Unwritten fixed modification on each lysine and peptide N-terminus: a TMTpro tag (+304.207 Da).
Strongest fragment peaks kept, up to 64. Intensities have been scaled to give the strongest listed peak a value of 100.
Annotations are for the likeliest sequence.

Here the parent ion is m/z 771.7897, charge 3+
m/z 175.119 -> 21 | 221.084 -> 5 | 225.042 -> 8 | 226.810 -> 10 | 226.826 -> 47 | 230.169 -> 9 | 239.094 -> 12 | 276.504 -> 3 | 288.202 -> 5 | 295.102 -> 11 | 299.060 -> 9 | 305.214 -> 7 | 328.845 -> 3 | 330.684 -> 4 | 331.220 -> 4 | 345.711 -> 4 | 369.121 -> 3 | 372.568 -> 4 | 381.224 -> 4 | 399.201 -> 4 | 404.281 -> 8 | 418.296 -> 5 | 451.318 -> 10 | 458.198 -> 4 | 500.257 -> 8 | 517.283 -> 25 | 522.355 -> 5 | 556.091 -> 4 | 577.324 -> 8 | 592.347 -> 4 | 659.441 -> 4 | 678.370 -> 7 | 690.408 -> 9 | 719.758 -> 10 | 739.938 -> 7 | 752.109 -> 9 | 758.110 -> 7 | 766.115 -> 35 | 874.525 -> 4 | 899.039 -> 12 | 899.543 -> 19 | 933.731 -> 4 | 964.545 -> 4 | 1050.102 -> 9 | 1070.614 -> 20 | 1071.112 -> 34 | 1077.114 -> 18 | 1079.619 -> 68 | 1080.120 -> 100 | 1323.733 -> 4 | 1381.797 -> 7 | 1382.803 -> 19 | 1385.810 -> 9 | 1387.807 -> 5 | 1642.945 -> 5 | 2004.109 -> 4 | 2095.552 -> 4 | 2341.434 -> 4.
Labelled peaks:
- 766.12: prec-NH3^3
- 517.28: y4
- 175.12: y1
- 899.54: b11^2+i
- 899.04: b11^2
- 690.41: b4
- 500.26: y4-NH3
- 577.32: b3
- 305.21: whole tag
- 874.53: b6
- 1323.73: y8-NH3
- 331.22: y2
Sequence: SANIALVLYKDGERR - 90%
PTMs: only the fixed ones
Monoisotopic mass: 2312.3462 Da
Matched intensity: 22%
Backbone bonds with an ion: 6 of 14
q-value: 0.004
Neutral mass: 2312.347 Da

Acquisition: Enzymatic digestion was performed using trypsin. Which instrument? Orbitrap Fusion Lumos.